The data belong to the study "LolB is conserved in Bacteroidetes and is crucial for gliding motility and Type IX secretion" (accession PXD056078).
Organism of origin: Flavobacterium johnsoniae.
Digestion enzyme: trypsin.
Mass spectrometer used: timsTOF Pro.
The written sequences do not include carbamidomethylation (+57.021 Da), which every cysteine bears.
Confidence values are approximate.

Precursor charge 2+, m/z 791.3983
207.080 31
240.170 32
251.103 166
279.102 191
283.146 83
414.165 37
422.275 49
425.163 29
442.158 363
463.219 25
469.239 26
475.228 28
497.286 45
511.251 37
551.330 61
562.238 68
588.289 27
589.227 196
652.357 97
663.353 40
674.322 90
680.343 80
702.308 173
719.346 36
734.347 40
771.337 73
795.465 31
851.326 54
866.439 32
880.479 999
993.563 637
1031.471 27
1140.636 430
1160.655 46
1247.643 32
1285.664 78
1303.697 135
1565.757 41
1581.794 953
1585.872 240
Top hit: DYYFISLEEFKK (almost certain)
Modifications: none; Molecular formula: C77H108N14O22; Theoretical neutral mass: 1580.7763 Da; Precursor error: +3.7 ppm; Intensity explained: 81%; Cleavages seen: 6 of 11; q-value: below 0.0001; Protein match: Guanylate kinase (gmk, A0A1M5RZX3); Species: Flavobacterium johnsoniae; Precursor neutral mass: 1580.782 Da; Order not fixed by the main ion series: D1-Y2, S6-E8, F10-K12
Labelled peaks: 422.275 = y3 | 880.479 = y7 | 993.563 = y8 | 497.286 = y8(2+) | 1140.636 = y9 | 1303.697 = y10 | 652.357 = y10(2+) | 279.102 = b2 | 442.158 = b3 | 589.227 = b4 | 702.308 = b5 | 1031.471 = b8 | 1285.664 = y10-H2O | 771.337 = b6-H2O | 251.103 = a2 | 414.165 = a3 | 674.322 = a5 | 1581.794 = parent